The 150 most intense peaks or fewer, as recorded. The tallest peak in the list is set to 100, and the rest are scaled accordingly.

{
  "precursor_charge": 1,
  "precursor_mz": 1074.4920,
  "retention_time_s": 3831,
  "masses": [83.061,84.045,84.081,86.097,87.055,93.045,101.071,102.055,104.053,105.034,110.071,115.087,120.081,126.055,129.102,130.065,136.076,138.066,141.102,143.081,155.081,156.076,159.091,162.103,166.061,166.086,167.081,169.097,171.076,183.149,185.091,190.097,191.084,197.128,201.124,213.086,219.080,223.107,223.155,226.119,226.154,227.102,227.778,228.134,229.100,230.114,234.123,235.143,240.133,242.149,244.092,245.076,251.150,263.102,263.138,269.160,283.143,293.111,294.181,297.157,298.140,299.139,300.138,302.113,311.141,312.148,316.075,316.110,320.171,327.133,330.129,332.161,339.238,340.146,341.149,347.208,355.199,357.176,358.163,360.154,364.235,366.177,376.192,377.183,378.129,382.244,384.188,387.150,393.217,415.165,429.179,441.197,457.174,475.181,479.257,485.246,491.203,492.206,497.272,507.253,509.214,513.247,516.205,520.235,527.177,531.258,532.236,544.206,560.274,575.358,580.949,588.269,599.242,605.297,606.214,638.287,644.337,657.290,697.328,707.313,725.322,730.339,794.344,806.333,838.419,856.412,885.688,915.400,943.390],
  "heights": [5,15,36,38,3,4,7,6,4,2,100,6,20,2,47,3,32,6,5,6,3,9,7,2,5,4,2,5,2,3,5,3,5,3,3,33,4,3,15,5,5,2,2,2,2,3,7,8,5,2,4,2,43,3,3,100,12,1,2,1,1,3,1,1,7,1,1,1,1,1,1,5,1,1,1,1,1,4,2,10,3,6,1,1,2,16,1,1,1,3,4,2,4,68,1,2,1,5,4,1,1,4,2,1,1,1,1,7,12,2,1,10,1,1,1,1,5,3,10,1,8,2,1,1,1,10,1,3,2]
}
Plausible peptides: {"SMPDFDLHL": "90%", "ISMPDFDLH": "5%"}
The evidence is split between these peptides.
Modified residues: none
Precursor error: -0.4 ppm
Cleavages seen: 6 of 8
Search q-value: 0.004
From protein: Neuroblast differentiation-associated protein AHNAK (AHNAK, Q09666)
Taxon: Homo sapiens
Measured neutral mass: 1073.485 Da
Order taken from the database: S1-M2, P3-D4
Peak identities (top candidate): y2 at 269.160; y3 at 382.244; y4 at 497.272; y5 at 644.337; y7 at 856.412; b2 at 219.080; b7 at 806.333; b8 at 943.390; y2-H2O at 251.150; y3-H2O at 364.235; y4-H2O at 479.257; y7-H2O at 838.419; a2 at 191.084; a8 at 915.400; internal PDF at 360.154; internal DLH at 366.177; internal DFD at 378.129; internal PDFD at 475.181; internal FDLH at 513.247; internal PDFDL at 588.269; internal PDFDLH at 725.322; Imm-L/I at 86.097; Imm-M at 104.053; Imm-H at 110.071; Imm-F at 120.081

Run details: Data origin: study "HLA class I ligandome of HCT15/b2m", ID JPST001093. The sample analysed here came from Homo sapiens. Immunopeptidomics study profiling the HLA class I ligandome (peptides presented by HLA class I) of the colorectal cancer cell line HCT15 carrying beta-2-microglobulin (HCT15/b2m). HLA class I complexes were immunoprecipitated with the W6/32 antibody and the eluted peptides analysed by LC-MS/MS; a single run is deposited. The peptides were measured without protease digestion. Acquisition instrument: Q Exactive.